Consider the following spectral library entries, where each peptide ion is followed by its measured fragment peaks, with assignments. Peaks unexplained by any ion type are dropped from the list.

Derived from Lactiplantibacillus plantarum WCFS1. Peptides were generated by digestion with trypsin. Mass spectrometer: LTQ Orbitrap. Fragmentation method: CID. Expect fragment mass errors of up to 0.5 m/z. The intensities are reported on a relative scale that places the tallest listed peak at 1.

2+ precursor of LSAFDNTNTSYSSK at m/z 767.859
758.8|1.00 (precursor-H2O^2)
749.3|0.77 (b(7))
1001.3|0.39 (y(9))
1116.5|0.31 (y(10))
632.5|0.30 (y(11)^2)
887.3|0.22 (y(8))
750.2|0.21 (b(7) M+1)
1263.4|0.17 (y(11))
667.9|0.10 (y(12)^2)
732.1|0.10 (b(7)-NH3)
Estimated confidence: confident, 99%

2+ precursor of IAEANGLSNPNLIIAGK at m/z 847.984
1026.5|1.00 (y(10))
825.6|0.65 (y(8))
839.0|0.45 (precursor-H2O^2)
939.6|0.38 (y(9))
1196.6|0.33 (y(12))
652.2|0.25 (b(7)-NH3)
1310.5|0.19 (y(13))
1139.7|0.17 (y(11))
1290.6|0.16 (b(13)-NH3)
756.2|0.15 (b(8) or y(15)^2)
1491.6|0.14 (b(15))
388.4|0.12 (y(4))
1420.7|0.11 (b(14))
539.2|0.10 (b(6)-NH3)
738.4|0.07 (b(8)-H2O)
Estimated confidence: confident, 99%

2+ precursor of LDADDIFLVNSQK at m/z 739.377
835.5|1.00 (y(7))
688.5|0.83 (y(6))
730.2|0.66 (precursor-H2O^2)
476.2|0.54 (y(4))
948.7|0.50 (y(8))
836.6|0.40 (y(7) M+1)
682.9|0.39 (y(12)^2)
575.4|0.38 (y(5))
1331.8|0.25 (b(12))
1178.5|0.24 (y(10))
300.3|0.21 (b(3))
1063.6|0.18 (y(9))
Estimated confidence: confident, 99%

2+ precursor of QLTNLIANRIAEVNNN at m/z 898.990
1436.6|1.00 (b(13))
1137.5|0.57 (b(10))
1337.5|0.41 (b(12))
850.3|0.37 (b(8)-H2O)
929.1|0.35 (y(8))
460.3|0.30 (y(4))
361.1|0.28 (y(3))
833.0|0.25 (b(15)^2)
660.5|0.23 (y(6) or b(12)-H2O^2)
1114.6|0.20 (y(10))
1550.7|0.18 (b(14))
1024.7|0.17 (b(9))
868.5|0.16 (b(8))
Estimated confidence: confident, 98%

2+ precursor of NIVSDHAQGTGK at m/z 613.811
500.3|1.00 (y(10)^2)
605.2|0.91 (precursor-H2O^2)
900.3|0.89 (y(9))
999.4|0.83 (y(10))
698.4|0.35 (y(7))
200.2|0.18 (a(2))
327.3|0.15 (b(3))
865.3|0.15 (b(8))
491.4|0.14 (y(10)-H2O^2)
813.4|0.11 (y(8))
228.1|0.11 (b(2))
561.2|0.09 (y(6))
1023.4|0.09 (b(10))
556.8|0.08 (y(11)^2)
362.3|0.08 (y(4))
901.3|0.07 (y(9) M+1)
666.5|0.06 (b(6))
349.8|0.06 (y(7)^2)
204.2|0.06 (y(2))
Estimated confidence: confident, 99%